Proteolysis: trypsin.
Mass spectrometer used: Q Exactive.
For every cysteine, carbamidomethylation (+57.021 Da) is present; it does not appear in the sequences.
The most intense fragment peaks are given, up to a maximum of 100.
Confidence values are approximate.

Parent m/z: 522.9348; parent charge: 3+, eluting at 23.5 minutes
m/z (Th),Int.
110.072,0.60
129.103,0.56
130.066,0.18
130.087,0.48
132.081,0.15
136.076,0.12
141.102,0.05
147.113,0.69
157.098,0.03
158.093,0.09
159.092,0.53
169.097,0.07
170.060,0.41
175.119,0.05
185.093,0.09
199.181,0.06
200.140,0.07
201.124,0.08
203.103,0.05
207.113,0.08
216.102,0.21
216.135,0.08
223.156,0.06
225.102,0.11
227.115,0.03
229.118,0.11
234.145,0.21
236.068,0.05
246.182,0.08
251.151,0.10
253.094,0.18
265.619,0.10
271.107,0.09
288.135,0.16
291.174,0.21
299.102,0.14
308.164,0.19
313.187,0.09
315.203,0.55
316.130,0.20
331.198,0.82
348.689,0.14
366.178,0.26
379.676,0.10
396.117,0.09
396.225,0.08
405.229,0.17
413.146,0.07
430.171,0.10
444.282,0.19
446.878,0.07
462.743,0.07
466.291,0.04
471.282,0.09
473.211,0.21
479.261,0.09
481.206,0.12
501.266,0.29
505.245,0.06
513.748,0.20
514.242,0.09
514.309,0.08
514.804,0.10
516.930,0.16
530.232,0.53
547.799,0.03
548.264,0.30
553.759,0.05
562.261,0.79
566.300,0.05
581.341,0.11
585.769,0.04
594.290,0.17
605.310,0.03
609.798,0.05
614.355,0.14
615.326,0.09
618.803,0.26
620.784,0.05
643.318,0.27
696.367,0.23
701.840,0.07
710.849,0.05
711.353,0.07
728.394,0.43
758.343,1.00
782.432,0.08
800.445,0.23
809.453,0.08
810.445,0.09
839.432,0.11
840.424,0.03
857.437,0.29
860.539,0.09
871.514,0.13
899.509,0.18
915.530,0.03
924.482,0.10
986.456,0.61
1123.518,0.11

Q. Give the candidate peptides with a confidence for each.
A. SRNDGLDIDHIPSK, 99%

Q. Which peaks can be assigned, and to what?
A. y(1)+ 147.113, y(2)+ 234.145, y(3)+ 331.198, y(4)+ 444.282, y(5)+ 581.341, y(5)++ 291.174, y(6)+ 696.367, y(6)++ 348.689, y(7)+ 809.453, y(7)++ 405.229, y(8)+ 924.482, y(8)++ 462.743, y(10)++ 547.799, y(11)++ 605.310, b(4)+ 473.211, b(5)+ 530.232, b(5)++ 265.619, b(6)+ 643.318, b(7)+ 758.343, b(7)++ 379.676, b(9)+ 986.456, b(10)+ 1123.518, b(10)++ 562.261, b(11)++ 618.803, b(13)++ 710.849, y(1)-H2O+ 129.103, y(1)-NH3+ 130.087, y(2)-H2O+ 216.135, y(3)-H2O+ 313.187, y(3)-H2O++ 157.098, y(7)-H2O++ 396.225, b(2)-NH3+ 227.115, b(11)-H2O++ 609.798, b(13)-H2O++ 701.840, a(6)+ 615.326, precursor-H2O+++ 516.930, internal-PS 185.093, internal-LD-CO 201.124, internal-HI-CO 223.156, internal-DH-CO 225.102, internal-LD 229.118, internal-HI 251.151, internal-DH 253.094, internal-IDH 366.178, internal-IDHI 479.261, internal-DIDH 481.206, imm. H 110.072, b(13)++ 13C 711.353

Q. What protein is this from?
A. Killer protein of pyocin s3 (GPY51_16160, A0A6L9JUP4), residues 441 to 454.

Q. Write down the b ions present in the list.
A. b4, b5, b6, b7, b9, b10, b11 and b13.

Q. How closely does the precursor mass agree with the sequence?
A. Calc. m/z 522.9339, error +1.8 ppm.

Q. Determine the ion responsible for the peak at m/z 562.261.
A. m/z 562.261: b(10)++, the first 10 residues (SRNDGLDIDH), charge 2+.